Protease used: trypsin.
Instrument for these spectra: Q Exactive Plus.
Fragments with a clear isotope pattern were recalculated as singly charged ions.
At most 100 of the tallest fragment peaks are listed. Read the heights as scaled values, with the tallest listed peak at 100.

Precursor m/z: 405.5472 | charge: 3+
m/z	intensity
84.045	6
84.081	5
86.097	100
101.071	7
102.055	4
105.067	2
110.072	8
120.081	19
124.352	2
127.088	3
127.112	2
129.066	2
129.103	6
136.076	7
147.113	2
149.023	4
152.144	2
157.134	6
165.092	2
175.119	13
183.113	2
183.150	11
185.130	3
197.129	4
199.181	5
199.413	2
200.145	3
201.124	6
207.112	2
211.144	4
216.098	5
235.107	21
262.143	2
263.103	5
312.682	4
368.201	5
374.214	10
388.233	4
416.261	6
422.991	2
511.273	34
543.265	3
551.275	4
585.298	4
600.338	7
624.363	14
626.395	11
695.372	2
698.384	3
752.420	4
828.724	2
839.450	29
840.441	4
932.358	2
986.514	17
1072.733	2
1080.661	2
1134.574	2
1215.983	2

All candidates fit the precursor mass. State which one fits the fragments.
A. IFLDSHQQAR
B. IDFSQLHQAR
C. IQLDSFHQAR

The answer is IDFSQLHQAR, option B.

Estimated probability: 0.99
Ion assignments: 84.045 (imm Q-NH3); 86.097 (imm L/I); 101.071 (imm Q); 110.072 (imm H); 120.081 (imm F); 175.119 (y1); 201.124 (a2); 207.112 (int FS-CO); 216.098 (int SQ); 235.107 (int FS); 263.103 (int DF); 312.682 (y5^2+); 368.201 (y6-NH3^2+); 374.214 (y3); 511.273 (y4); 551.275 (y9^2+); 624.363 (y5); 752.420 (y6); 839.450 (y7); 986.514 (y8)